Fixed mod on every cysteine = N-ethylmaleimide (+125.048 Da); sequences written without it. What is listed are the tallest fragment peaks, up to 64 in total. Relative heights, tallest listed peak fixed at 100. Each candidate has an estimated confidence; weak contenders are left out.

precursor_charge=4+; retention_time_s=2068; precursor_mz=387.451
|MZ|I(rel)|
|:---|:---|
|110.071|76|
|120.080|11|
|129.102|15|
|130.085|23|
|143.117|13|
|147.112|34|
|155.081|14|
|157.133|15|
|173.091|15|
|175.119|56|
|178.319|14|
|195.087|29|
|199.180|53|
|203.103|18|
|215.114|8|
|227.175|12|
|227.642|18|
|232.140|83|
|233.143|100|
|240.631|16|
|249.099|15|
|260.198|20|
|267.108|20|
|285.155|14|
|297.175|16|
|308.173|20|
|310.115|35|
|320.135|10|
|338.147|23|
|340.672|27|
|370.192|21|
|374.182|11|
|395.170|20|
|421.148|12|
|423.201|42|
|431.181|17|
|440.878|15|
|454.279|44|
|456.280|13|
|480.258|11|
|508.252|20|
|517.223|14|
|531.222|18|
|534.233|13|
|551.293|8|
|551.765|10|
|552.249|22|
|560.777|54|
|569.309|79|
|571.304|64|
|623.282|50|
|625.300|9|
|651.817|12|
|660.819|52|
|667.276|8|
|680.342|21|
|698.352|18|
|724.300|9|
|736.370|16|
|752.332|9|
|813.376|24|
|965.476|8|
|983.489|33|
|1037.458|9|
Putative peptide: ILAEHGLDEDGHIK, 99%
Modified residues: none
Molecular formula: C67H107N19O23
Intensity explained: 58%
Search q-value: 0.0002
Precursor neutral mass: 1545.775 Da
Ion assignments:
110.07 imm. H
129.10 y_1-H2O
130.09 y_1-NH3
147.11 y_1
195.09 internal-HG
199.18 a_2
227.18 b_2
227.64 y_4++
249.10 internal-EH-H2O
260.20 y_2
267.11 internal-EH
285.16 y_5++
308.17 internal-HGL
310.12 internal-DGH
320.14 internal-AEH-H2O
338.15 internal-AEH
340.67 y_6-H2O++
374.18 y_10+++
395.17 internal-AEHG
423.20 internal-HGLD
440.88 y_12+++
454.28 y_4
551.29 y_5-H2O
551.77 y_10-H2O++
552.25 y_10-NH3++
560.78 y_10++
569.31 y_5
625.30 y_11++
651.82 y_12-H2O++
660.82 y_12++
680.34 y_6-H2O
698.35 y_6
813.38 y_7
965.48 y_9-H2O
983.49 y_9

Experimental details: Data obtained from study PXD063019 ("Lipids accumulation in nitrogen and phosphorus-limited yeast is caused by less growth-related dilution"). Species in the dataset: Yarrowia lipolytica and Rhodotorula toruloides. Sample details: strain: IFO0880; material: cells; method: label-free data-dependent acquisition, Orbitrap Fusion Lumos. Protease used: trypsin. The peptide ions were fragmented by HCD.